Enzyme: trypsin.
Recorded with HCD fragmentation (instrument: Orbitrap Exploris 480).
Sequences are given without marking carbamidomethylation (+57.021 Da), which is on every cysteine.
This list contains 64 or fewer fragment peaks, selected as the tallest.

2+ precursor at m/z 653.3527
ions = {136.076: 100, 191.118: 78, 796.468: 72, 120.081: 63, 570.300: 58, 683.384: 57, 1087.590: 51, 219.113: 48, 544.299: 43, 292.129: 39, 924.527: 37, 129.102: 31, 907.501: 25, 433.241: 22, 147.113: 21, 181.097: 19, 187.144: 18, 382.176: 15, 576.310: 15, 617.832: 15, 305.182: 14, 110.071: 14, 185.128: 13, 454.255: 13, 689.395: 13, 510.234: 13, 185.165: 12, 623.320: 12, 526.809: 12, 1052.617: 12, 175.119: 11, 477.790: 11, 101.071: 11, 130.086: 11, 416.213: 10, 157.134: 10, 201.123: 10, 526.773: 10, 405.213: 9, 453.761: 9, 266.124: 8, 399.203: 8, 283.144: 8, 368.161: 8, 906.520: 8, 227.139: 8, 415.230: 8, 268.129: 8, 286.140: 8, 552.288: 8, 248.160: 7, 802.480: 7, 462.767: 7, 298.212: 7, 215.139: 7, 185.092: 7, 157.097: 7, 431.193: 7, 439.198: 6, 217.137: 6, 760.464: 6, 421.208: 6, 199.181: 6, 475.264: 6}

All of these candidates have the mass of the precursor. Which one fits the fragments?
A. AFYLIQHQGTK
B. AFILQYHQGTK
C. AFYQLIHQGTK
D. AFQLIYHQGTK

C fits best. Matching the b and y ions to the spectrum gives 12 for A, 9 for B, 16 for C and 9 for D.

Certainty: 99%
Peak labels: Q immonium 101.071, H immonium 110.071, F immonium 120.081, y1-H2O 129.102, y1-NH3 130.086, Y immonium 136.076, y1 147.113, a2 191.118, b2 219.113, y2 248.160, internal-HQ 266.124, internal-YQ 292.129, y3 305.182, b3 382.176, internal-YQL 405.213, y4-H2O 415.230, y4-NH3 416.213, y4 433.241, internal-FYQ 439.198, y8-H2O 2+ 453.761, y8-NH3 2+ 454.255, y8 2+ 462.767, b4 510.234, y9 2+ 544.299, y5-H2O 552.288, y5 570.300, y10 2+ 617.832, b5 623.320, y6 683.384, y7 796.468, y8-H2O 906.520, y8-NH3 907.501, y8 924.527, y9 1087.590